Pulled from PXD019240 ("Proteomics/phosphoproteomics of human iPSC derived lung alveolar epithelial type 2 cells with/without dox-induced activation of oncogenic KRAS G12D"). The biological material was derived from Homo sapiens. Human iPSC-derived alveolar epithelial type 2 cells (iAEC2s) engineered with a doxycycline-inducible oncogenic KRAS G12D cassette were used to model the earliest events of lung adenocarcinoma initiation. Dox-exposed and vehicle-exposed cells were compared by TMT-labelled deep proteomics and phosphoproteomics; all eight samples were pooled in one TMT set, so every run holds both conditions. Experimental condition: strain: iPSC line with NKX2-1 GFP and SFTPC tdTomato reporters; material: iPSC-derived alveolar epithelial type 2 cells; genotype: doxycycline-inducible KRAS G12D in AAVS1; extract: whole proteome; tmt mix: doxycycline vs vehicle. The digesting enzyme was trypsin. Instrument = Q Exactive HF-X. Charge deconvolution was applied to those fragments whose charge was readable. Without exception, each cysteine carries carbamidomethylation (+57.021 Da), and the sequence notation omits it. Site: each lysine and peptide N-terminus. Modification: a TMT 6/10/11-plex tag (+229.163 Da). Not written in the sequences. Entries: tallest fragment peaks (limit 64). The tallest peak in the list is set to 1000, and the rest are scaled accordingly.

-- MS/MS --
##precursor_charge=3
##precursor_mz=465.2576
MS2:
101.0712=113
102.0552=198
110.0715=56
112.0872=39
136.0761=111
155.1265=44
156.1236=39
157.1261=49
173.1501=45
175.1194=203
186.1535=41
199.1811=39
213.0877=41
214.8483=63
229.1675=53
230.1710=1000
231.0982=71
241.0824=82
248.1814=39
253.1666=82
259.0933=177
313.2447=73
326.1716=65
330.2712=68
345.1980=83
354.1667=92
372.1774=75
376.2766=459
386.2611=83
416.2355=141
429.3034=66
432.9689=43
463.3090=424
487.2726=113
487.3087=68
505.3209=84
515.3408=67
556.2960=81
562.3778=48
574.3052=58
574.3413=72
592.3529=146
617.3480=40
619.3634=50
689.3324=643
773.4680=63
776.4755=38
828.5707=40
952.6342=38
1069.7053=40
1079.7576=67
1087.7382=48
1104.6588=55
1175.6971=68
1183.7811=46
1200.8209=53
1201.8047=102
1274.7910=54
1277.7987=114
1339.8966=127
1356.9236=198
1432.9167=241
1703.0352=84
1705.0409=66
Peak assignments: 376.2766 y1 +K, 463.3090 y2 +S, 592.3529 y3 +E, 345.1980 b1 +D, 416.2355 b2 +A, 487.2726 b3 +A, 574.3052 b4 +S, 689.3324 b5 +D, 574.3413 y3-H2O, 556.2960 b4-H2O, 102.0552 Imm-E, 230.1710 intact tag
Candidate peptides:
1. DAASDLESK 99%
Mods: only the fixed ones
Calculated mass: 1392.7502 Da
Bond coverage: 8 of 8
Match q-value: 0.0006
Protein: Choline kinase alpha (CHKA, P35790)
Location: 38-46
Taxon: Homo sapiens
Measured neutral mass: 1392.751 Da
Order not shown by the fragments: none